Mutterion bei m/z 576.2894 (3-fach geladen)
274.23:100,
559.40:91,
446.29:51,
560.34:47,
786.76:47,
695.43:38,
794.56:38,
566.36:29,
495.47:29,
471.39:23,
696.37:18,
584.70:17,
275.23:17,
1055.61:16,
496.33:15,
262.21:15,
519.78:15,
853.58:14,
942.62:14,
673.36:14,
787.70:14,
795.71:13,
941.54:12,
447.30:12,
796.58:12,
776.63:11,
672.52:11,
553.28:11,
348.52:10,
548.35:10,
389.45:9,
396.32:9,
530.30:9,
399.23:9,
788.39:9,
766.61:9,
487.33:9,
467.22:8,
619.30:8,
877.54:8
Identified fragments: y(2) at 274.23 | y(4) at 446.29 | y(5) at 559.40 | y(6) at 672.52 | y(7) at 786.76 | b(4) at 396.32 | b(5) at 495.47 | b(6) at 566.36 | b(7) at 695.43 | b(7)++ at 348.52 | b(8) at 794.56 | b(9) at 941.54 | b(9)++ at 471.39 | b(10) at 1055.61 | b(6)-H2O at 548.35 | y(3) or b(8)-NH3++ at 389.45 | y(4) M+1 at 447.30 | b(7) M+1 at 696.37 | y(7) M+1 at 787.70 | b(8) M+1 at 795.71
Likeliest peptide: SGHNVAEVM[Oxidation]NLIGDVR 99%
Formula: C71H119N23O25S; Mass error: -0.3 ppm; Matched intensity: 68%; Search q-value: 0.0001; Neutral mass: 1725.846 Da; Order taken from the database: S1-N4, G13-D14, V15-R16

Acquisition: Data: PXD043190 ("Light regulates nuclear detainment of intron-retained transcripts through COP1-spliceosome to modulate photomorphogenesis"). The specimen is from Arabidopsis thaliana. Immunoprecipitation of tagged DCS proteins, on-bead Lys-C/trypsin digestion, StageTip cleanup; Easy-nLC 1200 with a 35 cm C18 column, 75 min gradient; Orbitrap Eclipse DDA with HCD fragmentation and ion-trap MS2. Conditions of this sample: genotype: DCS4 overexpression (Flag tag); treatment: immunoprecipitation bait DCS4 (Flag tag). The peptides come from proteins digested with trypsin. Frag. method: HCD. Fragment tolerance: 0.5 m/z.